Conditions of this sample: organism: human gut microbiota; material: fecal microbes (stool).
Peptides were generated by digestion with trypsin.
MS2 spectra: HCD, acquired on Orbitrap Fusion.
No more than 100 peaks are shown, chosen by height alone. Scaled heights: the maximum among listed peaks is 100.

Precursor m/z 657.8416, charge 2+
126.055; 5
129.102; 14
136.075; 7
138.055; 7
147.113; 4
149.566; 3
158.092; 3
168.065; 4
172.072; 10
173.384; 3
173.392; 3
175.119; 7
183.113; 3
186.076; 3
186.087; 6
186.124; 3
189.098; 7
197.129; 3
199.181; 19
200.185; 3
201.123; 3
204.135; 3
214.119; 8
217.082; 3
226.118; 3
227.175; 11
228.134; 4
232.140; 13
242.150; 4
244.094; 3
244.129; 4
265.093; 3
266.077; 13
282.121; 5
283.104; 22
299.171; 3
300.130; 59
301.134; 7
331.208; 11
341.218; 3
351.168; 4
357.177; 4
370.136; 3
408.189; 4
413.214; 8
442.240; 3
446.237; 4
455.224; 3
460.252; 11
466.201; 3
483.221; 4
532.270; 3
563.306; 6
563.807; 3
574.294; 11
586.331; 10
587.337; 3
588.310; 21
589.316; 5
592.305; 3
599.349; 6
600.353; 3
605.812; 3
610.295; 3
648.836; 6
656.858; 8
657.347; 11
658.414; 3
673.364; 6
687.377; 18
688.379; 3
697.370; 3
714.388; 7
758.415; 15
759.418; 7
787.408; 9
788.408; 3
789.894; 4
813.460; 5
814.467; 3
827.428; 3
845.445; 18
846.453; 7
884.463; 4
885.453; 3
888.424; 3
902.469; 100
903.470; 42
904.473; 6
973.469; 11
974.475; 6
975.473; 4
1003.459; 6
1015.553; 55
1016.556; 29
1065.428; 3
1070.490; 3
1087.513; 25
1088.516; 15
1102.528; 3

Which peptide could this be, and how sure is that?
NGQLGSAVQEVGR (confidence 99%)

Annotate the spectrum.
y(1)	175.12
y(2)	232.14
y(3)	331.21
y(4)	460.25
y(5)	588.31
y(6)	687.38
y(7)	758.42
y(8)	845.45
y(9)	902.47
y(10)	1015.55
b(2)	172.07
b(3)	300.13
b(4)	413.21
y(1)-NH3	158.09
y(4)-H2O	442.24
y(9)-H2O	884.46
y(11)-H2O++	563.31
y(12)-NH3++	592.31
b(3)-H2O	282.12
b(3)-NH3	283.10
b(7)-H2O	610.30
precursor-H2O++	648.84
internal GQ	186.09
internal VQ	228.13
internal QL	242.15
internal GQL	299.17
internal VQE	357.18
b(3) isotope	301.13
y(11)-H2O++ isotope	563.81
y(5) isotope	589.32
y(6) isotope	688.38
y(7) isotope	759.42
y(8) isotope	846.45
y(9) isotope	903.47
y(9) 2nd isotope	904.47
y(10) isotope	1016.56

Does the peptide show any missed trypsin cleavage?
No.

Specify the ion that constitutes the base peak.
The peak at m/z 902.469 belongs to y(9), i.e. the last 9 residues (GSAVQEVGR), charge 1+.

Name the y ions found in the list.
y1, y2, y3, y4, y5, y6, y7, y8, y9 and y10.

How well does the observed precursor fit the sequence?
A theoretical m/z of 657.8417 puts the error at -0.1 ppm.